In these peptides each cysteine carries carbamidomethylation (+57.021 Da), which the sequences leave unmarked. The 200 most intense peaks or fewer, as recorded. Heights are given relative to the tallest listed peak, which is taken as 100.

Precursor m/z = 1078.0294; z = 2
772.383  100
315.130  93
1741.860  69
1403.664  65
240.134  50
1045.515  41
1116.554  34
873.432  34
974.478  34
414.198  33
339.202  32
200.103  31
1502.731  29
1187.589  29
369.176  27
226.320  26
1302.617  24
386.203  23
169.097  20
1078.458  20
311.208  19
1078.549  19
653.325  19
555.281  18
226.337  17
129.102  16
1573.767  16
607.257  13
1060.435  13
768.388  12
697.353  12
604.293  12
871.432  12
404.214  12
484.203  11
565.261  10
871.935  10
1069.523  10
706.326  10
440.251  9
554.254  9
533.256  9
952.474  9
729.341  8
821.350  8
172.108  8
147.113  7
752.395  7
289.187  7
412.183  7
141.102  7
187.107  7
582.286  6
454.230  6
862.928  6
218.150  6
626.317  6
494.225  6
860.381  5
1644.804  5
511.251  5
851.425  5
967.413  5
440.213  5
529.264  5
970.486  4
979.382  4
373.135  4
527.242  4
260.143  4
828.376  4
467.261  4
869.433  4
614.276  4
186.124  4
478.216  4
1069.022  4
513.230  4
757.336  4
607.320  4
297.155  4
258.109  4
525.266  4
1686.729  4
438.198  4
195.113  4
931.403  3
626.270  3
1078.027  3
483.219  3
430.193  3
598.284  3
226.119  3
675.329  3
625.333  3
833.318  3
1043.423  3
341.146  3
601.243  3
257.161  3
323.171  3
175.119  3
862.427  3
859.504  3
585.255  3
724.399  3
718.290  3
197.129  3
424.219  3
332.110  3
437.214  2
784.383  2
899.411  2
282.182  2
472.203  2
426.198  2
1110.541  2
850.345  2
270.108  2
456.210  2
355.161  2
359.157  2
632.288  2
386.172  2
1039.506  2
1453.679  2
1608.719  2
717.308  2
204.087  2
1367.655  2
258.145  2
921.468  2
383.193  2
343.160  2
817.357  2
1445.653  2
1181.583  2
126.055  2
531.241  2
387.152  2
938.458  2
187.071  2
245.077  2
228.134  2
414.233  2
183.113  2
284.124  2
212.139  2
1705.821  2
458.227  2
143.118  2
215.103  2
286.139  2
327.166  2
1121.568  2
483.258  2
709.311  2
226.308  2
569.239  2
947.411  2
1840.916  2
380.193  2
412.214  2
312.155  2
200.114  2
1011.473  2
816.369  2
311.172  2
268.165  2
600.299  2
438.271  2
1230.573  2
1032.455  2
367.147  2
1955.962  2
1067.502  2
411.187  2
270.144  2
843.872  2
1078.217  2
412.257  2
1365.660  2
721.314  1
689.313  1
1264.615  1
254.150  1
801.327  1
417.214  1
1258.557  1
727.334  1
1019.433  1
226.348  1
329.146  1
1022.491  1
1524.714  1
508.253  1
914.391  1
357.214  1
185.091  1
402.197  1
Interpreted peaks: 772.383 y8, 315.130 b3, 1741.860 y19, 1403.664 y15, 240.134 PAA internal, 1045.515 y11, 1116.554 y12, 873.432 y9, 974.478 y10, 414.198 b4, 339.202 VPAA internal, 200.103 b2, 1502.731 y16, 1187.589 y13, 369.176 PAAE internal, 1302.617 y14, 386.203 y4-H2O, 169.097 PA internal, 653.325 b7, 555.281 PAAVTD internal, 129.102 y1-H2O, 1573.767 y17, 604.293 y6, 871.432 y19++, 404.214 y4, 484.203 PAAED internal, 565.261 b6-NH3, 871.935 y19++ isotope, 1069.523 parent-NH3++, 440.251 PAAVT internal, 533.256 y5, 172.108 a2, 147.113 y1, 752.395 b8, 289.187 y3, 141.102 PA-CO internal, 187.107 DV-CO internal, 582.286 b6, 862.928 y19-NH3++, 218.150 y2, 494.225 b5-NH3, 1644.804 y18, 511.251 b5, 1069.022 parent-H2O++, 258.109 DAA internal, 1078.027 parent++, 675.329 y7, 625.333 a7, 862.427 y19-H2O++, 724.399 a8, 197.129 VP internal, 1110.541 b12, 359.157 TDAA internal, 1039.506 b11, 383.193 ADVP internal, 1181.583 b13, 387.152 AAED internal, 187.071 AD internal, 245.077 ED internal, 215.103 DV internal, 286.139 ADV internal, 483.258 a5, 1840.916 y20, 312.155 DVP internal, 268.165 VPA internal, 1955.962 y21, 270.144 TPA internal, 1365.660 b15-H2O, 1264.615 b14-H2O, 329.146 DAAA internal
Top hit: QADVPAAVTDAAATTPAAEDAAK
Confidence in the match: 0.95
Modified residues: none; Molecular formula: C90H147N25O36; Precursor mass error: +0.1 ppm; Explained intensity: 68%; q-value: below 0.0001; Protein: Neuromodulin (Gap43, P07936); Protein positions: 158-180; Species: Rattus norvegicus; Precursor neutral mass: 2154.044 Da

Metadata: The sample was obtained from Rattus norvegicus. Recorded for this sample: strain: Brown Norway; material: visual cortex; treatment: orchiectomy. The proteins underwent trypsin digestion. Acquired on Orbitrap Exploris 480.